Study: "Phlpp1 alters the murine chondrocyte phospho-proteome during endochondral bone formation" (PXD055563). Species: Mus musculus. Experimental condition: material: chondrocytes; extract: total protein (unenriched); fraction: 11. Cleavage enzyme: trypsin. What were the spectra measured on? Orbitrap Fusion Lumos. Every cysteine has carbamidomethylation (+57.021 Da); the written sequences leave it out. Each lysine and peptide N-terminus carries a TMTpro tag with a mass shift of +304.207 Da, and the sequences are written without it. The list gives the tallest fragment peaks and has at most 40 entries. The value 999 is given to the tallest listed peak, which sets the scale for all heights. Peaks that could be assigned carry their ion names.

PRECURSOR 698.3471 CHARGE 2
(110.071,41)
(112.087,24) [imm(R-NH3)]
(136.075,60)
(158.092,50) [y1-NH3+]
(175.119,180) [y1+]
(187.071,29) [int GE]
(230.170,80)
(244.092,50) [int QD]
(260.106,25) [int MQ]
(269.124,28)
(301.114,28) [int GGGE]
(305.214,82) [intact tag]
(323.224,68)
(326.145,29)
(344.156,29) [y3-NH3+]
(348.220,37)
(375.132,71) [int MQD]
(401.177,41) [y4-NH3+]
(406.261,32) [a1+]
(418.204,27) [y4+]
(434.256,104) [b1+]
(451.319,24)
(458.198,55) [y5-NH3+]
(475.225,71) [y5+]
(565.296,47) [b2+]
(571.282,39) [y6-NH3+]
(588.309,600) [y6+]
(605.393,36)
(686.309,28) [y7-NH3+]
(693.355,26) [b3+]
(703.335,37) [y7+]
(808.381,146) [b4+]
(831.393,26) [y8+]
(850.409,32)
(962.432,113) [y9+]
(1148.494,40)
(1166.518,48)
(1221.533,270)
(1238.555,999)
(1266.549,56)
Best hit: EMQDLGGGER
Certainty: 0.99
Monoisotopic mass: 1394.6785 Da
Observed mass: 1394.680 Da
Stretches of unproven order: G7-E9